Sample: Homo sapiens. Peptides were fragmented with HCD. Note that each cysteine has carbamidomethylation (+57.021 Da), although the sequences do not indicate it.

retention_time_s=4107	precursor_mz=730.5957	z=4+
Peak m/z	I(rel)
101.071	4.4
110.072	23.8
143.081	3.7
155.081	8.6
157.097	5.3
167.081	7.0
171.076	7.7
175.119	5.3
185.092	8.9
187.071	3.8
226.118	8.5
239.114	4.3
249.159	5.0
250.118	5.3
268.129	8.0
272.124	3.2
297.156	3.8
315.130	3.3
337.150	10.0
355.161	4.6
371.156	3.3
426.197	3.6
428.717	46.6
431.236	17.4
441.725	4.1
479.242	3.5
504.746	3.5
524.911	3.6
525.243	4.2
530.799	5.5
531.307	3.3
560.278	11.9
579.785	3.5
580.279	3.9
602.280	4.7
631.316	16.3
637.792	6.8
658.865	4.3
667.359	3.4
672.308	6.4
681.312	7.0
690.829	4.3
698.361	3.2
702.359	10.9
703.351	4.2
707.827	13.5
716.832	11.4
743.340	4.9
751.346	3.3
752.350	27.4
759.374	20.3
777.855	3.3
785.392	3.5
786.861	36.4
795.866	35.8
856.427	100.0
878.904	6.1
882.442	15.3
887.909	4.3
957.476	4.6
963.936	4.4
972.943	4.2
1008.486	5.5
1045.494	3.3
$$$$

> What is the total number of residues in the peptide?
Length: 33 residues.

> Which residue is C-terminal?
Arginine, i.e. R.

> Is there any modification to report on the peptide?
No.

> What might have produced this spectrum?
AGGEGIQHASHGTASAASPSTSTPGAAEGGAAR [firm, 99%]

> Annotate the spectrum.
a2 at 101.071; imm. H at 110.072; internal AA at 143.081; internal PG at 155.081; internal SP-28 at 157.097; internal SP-18 at 167.081; y1 at 175.119; internal SP at 185.092; internal GE at 187.071; internal PGA at 226.118; internal SPS at 272.124; internal PGAA at 297.156; b4 at 315.130; internal PGAAE at 426.197; y10^2 at 428.717; y5 at 431.236; y11^2 at 479.242; y6 at 560.278; b13^2 at 602.280; y7 at 631.316; b14^2 at 637.792; b15-18^2 at 672.308; b15^2 at 681.312; y8 at 702.359; b16-18^2 at 707.827; b16^2 at 716.832; b17-18^2 at 743.340; b17^2 at 752.350; y9 at 759.374; b18-18^2 at 786.861; b18^2 at 795.866; y10 at 856.427; b20-18^2 at 878.904; b20^2 at 887.909; y11 at 957.476; b22-18^2 at 972.943

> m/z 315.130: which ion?
That's b4 at m/z 315.130, in other words the first 4 residues (AGGE), charge 1+.